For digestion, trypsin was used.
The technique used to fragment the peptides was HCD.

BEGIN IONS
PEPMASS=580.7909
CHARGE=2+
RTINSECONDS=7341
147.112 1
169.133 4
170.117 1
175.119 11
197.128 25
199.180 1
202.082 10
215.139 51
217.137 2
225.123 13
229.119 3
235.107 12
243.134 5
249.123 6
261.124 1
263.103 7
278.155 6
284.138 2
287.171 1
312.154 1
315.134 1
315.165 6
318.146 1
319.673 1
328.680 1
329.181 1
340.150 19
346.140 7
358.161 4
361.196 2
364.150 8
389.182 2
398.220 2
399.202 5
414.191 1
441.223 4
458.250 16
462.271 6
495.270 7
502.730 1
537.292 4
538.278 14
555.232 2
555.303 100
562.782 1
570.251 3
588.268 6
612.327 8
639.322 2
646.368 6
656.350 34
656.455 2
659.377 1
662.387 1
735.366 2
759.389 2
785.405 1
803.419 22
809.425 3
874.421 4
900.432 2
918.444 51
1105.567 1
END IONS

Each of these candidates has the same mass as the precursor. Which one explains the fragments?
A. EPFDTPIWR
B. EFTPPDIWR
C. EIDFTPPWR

Answer: C (EIDFTPPWR).

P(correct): 99%
Ion assignments: y1 (175.12) | a2 (215.14) | b2-H2O (225.12) | ID internal (229.12) | DF-CO internal (235.11) | b2 (243.13) | FT internal (249.12) | DF internal (263.10) | y4^2 (278.16) | PW internal (284.14) | y5-H2O^2 (319.67) | y5^2 (328.68) | b3-H2O (340.15) | DFT-H2O internal (346.14) | b3 (358.16) | y2 (361.20) | DFT internal (364.15) | y3-NH3 (441.22) | y3 (458.25) | y4-H2O (537.29) | y4-NH3 (538.28) | y4 (555.30) | b5-H2O (588.27) | y5-NH3 (639.32) | y5 (656.35) | y6-H2O (785.41) | y6 (803.42) | y7-H2O (900.43) | y7 (918.44)